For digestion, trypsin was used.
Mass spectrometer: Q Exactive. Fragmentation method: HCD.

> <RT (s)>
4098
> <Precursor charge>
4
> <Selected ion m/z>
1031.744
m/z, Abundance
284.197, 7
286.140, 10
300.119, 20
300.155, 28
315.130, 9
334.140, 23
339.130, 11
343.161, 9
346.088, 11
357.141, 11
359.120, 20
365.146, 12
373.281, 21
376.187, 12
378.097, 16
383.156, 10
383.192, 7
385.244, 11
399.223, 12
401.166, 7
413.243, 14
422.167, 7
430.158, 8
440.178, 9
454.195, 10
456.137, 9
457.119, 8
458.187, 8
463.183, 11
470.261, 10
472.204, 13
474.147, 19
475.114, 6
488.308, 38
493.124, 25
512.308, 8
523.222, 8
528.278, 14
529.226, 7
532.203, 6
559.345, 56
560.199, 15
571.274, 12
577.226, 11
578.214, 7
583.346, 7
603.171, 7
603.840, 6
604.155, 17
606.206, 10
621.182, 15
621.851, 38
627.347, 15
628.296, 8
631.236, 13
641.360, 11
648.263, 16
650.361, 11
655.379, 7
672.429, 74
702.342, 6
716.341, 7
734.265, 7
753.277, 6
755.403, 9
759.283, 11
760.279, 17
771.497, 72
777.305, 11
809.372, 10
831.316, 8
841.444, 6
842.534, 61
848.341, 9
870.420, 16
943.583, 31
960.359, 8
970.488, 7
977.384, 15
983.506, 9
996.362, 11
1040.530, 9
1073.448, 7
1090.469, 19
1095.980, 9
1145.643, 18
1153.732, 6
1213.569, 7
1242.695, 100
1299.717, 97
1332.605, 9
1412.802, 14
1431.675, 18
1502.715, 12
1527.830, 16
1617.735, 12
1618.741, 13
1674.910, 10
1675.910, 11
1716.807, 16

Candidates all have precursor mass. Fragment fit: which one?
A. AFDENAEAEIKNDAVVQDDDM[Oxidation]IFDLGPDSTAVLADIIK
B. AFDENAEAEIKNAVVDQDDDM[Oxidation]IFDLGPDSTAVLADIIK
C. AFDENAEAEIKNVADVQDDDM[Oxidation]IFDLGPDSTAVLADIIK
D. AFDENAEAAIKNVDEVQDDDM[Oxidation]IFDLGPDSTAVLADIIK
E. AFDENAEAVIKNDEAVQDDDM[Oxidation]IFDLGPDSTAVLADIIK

Choose C, AFDENAEAEIKNVADVQDDDM[Oxidation]IFDLGPDSTAVLADIIK.

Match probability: 0.99
Assigned peaks:
284.197,internal AVL
286.140,internal VAD
300.119,internal PDS
300.155,internal LAD
315.130,internal ENA
334.140,b3
343.161,internal DVQ
346.088,internal DDD
357.141,internal GPDS
359.120,internal DEN
373.281,y3
376.187,internal IFD
378.097,internal DDM[Oxidation]
383.192,internal DLGP
385.244,internal TAVL
399.223,internal VLAD
401.166,internal AEAE
430.158,internal DENA
458.187,internal DVQD
463.183,b4
472.204,internal PDSTA
474.147,internal QDDD
488.308,y4
493.124,internal DDDM[Oxidation]
523.222,internal DM[Oxidation]IF
559.345,y5
560.199,b5-NH3
571.274,internal PDSTAV
577.226,b5
621.851,y12^2+
631.236,b6-NH3
641.360,y13-H2O^2+
648.263,b6
650.361,y13^2+
672.429,y6
716.341,b13^2+
760.279,b7-NH3
771.497,y7
777.305,b7
809.372,b15^2+
831.316,b8-NH3
842.534,y8
848.341,b8
943.583,y9
960.359,b9-NH3
977.384,b9
1073.448,b10-NH3
1090.469,b10
1145.643,y11
1242.695,y12
1299.717,y13
1332.605,b12
1412.802,y14
1431.675,b13
1502.715,b14
1527.830,y15
1617.735,b15
1618.741,b15 13C
1674.910,y16
1675.910,y16 13C
1716.807,b16